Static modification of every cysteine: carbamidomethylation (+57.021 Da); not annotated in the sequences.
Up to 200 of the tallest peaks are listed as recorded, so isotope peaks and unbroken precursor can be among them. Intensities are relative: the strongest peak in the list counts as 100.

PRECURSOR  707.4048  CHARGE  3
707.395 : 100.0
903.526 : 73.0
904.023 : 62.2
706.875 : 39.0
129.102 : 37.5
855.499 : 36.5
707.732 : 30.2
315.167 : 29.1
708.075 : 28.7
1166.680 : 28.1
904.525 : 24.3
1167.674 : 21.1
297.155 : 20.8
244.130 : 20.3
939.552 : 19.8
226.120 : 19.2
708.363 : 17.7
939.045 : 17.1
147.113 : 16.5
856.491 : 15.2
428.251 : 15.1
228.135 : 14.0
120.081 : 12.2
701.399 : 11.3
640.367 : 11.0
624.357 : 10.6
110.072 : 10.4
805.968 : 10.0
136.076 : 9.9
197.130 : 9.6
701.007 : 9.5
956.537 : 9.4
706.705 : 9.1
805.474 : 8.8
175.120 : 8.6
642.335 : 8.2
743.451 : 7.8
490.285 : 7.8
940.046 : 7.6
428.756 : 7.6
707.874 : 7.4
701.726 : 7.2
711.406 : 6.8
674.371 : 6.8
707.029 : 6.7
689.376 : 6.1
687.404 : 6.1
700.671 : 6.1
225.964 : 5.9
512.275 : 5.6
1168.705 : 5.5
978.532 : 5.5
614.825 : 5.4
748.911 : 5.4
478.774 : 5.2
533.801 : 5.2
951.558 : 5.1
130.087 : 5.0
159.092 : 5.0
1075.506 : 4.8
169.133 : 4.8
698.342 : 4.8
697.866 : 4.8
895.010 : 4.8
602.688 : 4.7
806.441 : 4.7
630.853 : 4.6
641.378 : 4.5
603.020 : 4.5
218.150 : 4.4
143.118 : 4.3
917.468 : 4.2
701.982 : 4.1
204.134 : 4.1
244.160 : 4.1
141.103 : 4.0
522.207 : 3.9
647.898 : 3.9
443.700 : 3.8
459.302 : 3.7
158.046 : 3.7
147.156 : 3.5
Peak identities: 129.102 = y(1)-H2O; 130.087 = y(1)-NH3; 147.113 = y(1); 169.133 = int PV-CO; 197.130 = int PV; 218.150 = y(2); 226.120 = b(2)-H2O; 244.130 = b(2); 297.155 = b(3)-H2O; 315.167 = b(3); 428.251 = y(8)++; 428.756 = y(8)++ isotope; 478.774 = y(9)++; 512.275 = int PVLSD; 602.688 = y(17)+++; 603.020 = y(17)+++ isotope; 624.357 = b(12)-H2O++; 640.367 = int PVLSDK; 647.898 = y(12)++; 687.404 = y(6); 701.399 = precursor-H2O+++; 711.406 = b(7); 855.499 = y(8); 895.010 = y(17)-NH3++; 903.526 = y(17)++; 904.023 = y(17)++ isotope; 904.525 = y(17)++ 2nd isotope; 939.045 = y(18)++; 939.552 = y(18)++ isotope; 940.046 = y(18)++ 2nd isotope; 956.537 = y(9); 1166.680 = y(11); 1167.674 = y(11) isotope
Match: DKAPVLSDKPLTPAEVLQAK - 99%
Share of listed intensity explained: 53%
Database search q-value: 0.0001
Species: Scophthalmus maximus
Observed mass: 2119.193 Da
Order not fixed by the main ion series: D1-K2, P4-S7, P10-L11, P13-A14, E15-Q18

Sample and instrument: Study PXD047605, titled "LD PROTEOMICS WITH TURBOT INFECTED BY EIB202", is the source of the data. Sample species: Scophthalmus maximus. Sample details: material: liver lipid droplets; time: 48 hours post-injection; treatment: PBS injection (control). The peptides come from proteins digested with trypsin. Instrument and fragmentation method: Q Exactive HF, HCD.